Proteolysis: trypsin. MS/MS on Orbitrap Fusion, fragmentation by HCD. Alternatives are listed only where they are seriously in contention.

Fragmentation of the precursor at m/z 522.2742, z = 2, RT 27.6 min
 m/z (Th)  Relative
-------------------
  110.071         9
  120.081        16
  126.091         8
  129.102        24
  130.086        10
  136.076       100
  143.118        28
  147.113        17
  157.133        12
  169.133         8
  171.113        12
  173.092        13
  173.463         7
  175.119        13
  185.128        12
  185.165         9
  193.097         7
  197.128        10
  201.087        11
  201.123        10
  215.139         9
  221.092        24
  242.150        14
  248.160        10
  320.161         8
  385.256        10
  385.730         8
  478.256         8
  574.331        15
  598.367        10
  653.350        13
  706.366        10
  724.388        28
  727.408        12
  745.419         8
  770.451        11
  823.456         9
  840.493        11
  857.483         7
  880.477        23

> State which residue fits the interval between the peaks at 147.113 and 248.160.
Difference 101.047, in line with threonine (T) (residue mass 101.048).

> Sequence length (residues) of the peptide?
9 residues in total.

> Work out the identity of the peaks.
y1+ +K (147.11); y2+ +T (248.16); y5+ +YEI (653.35); y6+ +A (724.39); y7+ +V (823.46); y8+ +G (880.48); b2+ +YG (221.09); b3+ +V (320.16); y1-H2O+ (129.10); y1-NH3+ (130.09); a2+ (193.10); internal VA-CO (143.12); internal VA (171.11); internal IT-H2O (197.13); internal IT (215.14); Y immonium (136.08)

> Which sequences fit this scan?
YGVAYEITK
Chance of being right: 99%

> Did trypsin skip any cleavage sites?
There are none.